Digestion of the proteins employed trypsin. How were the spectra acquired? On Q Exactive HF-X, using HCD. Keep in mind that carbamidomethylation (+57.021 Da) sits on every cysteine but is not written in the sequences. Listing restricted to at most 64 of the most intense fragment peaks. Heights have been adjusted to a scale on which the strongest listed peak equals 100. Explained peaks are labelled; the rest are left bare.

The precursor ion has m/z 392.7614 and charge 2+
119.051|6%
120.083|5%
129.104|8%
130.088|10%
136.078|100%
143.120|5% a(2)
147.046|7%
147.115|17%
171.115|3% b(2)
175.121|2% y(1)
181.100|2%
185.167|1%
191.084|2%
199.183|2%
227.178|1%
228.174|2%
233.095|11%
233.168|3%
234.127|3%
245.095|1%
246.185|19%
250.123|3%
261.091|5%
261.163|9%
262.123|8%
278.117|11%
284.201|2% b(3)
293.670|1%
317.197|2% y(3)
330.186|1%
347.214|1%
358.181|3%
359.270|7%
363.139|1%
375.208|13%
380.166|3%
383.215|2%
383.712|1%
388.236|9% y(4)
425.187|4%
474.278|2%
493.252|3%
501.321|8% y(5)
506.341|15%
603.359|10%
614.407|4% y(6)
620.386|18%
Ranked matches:
1. GLLLAAAR (75%)
Measured neutral mass: 783.508 Da